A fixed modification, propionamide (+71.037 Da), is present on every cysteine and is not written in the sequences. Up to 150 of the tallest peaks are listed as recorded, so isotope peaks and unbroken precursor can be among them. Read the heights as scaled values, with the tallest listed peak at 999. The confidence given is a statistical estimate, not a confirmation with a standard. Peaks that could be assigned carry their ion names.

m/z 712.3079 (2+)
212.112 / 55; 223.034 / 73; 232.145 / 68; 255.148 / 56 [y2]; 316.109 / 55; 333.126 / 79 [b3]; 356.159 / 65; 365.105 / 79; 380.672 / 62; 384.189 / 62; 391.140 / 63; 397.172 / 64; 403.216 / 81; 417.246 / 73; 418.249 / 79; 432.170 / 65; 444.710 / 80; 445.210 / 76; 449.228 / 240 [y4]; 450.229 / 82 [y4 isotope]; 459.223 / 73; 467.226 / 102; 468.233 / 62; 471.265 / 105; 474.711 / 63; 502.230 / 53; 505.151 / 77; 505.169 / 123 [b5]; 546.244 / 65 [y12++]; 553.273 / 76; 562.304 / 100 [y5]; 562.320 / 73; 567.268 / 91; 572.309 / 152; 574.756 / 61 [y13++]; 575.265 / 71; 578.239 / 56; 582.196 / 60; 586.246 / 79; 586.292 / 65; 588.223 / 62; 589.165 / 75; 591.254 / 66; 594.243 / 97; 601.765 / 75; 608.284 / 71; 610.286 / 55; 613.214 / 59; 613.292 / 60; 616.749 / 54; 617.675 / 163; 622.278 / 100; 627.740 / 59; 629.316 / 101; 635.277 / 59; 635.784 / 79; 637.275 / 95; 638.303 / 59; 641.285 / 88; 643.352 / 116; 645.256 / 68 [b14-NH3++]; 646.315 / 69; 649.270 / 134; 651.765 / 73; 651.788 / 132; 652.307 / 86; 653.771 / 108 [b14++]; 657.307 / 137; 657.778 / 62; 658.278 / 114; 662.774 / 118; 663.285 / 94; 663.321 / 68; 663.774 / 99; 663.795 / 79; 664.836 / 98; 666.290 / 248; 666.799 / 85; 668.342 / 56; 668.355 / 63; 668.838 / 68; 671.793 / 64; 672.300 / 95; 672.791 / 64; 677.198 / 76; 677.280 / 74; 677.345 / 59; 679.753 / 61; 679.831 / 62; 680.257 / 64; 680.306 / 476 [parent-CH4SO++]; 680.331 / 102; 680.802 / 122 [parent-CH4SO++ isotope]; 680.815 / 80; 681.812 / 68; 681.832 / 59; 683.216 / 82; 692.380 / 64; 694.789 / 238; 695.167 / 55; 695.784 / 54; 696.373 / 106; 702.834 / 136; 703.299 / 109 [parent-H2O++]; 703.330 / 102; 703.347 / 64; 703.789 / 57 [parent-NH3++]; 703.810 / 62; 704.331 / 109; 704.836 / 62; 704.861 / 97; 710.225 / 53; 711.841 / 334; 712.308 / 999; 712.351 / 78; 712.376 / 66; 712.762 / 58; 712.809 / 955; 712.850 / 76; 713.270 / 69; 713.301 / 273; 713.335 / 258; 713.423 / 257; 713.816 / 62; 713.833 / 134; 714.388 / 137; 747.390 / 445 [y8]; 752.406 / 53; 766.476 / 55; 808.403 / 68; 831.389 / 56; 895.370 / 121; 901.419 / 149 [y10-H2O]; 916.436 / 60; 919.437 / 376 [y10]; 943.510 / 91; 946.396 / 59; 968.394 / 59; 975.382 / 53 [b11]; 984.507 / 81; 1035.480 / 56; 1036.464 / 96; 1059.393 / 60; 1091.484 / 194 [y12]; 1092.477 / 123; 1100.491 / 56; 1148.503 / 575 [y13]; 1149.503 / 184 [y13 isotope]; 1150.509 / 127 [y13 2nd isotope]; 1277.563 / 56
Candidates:
  M(ox)QGGDGDGGALGHHV (near certain, 99%)
Formula: C56H86N20O22S | Precursor mass error: +4.6 ppm | Intensity explained: 23% | Cleavages seen: 8 of 14 | Taxon: Homo sapiens | Neutral mass: 1422.601 Da | Stretches of unproven order: M1-Q2, G4-D5, G6-D7, G8-A10, G12-H13

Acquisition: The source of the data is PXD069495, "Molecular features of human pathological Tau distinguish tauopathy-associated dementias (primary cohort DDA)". In terms of species, the sample is from Homo sapiens. Sample details: material: cerebral cortex; clinical group: chronic traumatic encephalopathy; extract: sarkosyl-insoluble fraction. The protein sample was treated with trypsin for digestion. Instrument: timsTOF Pro.